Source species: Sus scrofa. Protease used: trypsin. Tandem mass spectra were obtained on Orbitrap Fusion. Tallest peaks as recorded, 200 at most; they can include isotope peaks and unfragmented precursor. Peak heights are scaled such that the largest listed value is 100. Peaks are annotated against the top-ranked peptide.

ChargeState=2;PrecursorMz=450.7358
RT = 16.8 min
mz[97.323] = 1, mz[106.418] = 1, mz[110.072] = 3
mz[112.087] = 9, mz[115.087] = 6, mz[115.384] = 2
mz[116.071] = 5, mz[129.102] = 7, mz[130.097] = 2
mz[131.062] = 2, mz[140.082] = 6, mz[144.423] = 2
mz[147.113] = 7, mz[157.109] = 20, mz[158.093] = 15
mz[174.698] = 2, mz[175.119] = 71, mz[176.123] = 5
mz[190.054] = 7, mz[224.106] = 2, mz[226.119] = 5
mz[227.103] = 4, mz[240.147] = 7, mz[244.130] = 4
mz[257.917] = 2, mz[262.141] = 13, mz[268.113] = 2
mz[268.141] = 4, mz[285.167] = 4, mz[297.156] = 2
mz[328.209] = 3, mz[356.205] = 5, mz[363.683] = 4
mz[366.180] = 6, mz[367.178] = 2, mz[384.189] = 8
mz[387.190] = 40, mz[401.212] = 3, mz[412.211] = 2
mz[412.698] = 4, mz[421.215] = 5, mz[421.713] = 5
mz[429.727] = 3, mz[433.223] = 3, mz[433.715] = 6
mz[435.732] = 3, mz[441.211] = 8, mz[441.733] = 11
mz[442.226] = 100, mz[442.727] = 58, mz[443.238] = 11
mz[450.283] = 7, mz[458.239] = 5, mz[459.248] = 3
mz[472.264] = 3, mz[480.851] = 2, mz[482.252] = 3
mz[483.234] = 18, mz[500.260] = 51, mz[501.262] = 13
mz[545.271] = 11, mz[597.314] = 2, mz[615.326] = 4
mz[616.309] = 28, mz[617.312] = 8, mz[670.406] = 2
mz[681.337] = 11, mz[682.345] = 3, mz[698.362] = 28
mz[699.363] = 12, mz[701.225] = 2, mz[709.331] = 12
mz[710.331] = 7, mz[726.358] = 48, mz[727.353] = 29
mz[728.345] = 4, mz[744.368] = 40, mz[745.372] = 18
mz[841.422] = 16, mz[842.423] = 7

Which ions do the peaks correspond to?
175.119	y1 +R
401.212	y3 +PE
458.239	y4 +G
545.271	y5 +S
616.309	y6 +A
744.368	y7 +Q
285.167	b2 +RQ
356.205	b3 +A
443.238	b4 +S
500.260	b5 +G
597.314	b6 +P
726.358	b7 +E
363.683	b7^2
157.109	y1-18
158.093	y1-17
384.189	y3-17
441.211	y4-17
268.141	b2-17
482.252	b5-18
483.234	b5-17
709.331	b7-17
328.209	a3
472.264	a5
698.362	a7
441.733	p-18^2
442.226	p-17^2
227.103	PE internal
112.087	imm(R-17)
176.123	y1 iso1
442.727	p-17^2 iso1
501.262	b5 iso1
617.312	y6 iso1
699.363	a7 iso1
710.331	b7-17 iso1
745.372	y7 iso1

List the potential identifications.
RQASGPER
ID confidence: very strong

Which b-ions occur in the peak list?
b2, b3, b4, b5, b6 and b7.

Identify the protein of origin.
Alpha-crystallin B chain (CRYAB, Q7M2W6), residues 150 to 157 (not unique: other genes encoding it, 1).

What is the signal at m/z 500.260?
The ion b5 gives the peak at m/z 500.260; it corresponds to the first 5 residues (RQASG), charge 1+.